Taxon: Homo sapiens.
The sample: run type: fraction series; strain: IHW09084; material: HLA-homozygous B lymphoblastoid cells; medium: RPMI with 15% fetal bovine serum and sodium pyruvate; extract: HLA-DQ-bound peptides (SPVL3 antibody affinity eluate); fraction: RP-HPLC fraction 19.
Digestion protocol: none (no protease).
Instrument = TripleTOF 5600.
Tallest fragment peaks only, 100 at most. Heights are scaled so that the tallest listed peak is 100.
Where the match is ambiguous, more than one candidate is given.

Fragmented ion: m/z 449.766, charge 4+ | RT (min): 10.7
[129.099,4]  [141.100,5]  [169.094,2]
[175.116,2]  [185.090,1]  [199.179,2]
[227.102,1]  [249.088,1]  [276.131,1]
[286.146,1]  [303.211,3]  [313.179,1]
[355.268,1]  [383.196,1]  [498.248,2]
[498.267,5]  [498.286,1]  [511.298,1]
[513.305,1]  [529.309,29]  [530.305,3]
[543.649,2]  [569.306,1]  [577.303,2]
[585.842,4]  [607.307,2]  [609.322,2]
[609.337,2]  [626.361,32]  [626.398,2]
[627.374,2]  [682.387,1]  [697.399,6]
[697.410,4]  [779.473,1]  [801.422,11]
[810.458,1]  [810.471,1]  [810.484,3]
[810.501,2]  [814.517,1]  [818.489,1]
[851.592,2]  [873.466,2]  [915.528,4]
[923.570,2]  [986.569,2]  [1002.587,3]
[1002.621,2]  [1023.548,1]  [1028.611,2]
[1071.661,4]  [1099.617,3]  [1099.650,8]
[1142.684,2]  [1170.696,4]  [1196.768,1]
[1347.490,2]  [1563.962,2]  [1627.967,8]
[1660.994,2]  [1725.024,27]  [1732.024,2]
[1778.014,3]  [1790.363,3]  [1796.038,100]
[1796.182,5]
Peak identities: 303.211 (y2); 529.309 (y4); 626.361 (y5); 697.399 (y6); 810.484 (y7); 923.570 (y8); 1627.967 (y14); 1725.024 (y15); 169.094 (b2); 986.569 (b9); 1099.650 (b10); 1170.696 (b11); 585.842 (b11²⁺); 511.298 (y4-H2O); 609.337 (y5-NH3); 1563.962 (y14-CH4SO); 141.100 (a2); 1071.661 (a10); 1796.038 (parent); 355.268 (int IKI)
Ranked matches: {"APSTM(ox)KIKIIAPPERK": "secure, 99%"}
Mods: oxidation on M5 | Calculated mass: 1795.0390 Da | Bond coverage: 8 of 15 | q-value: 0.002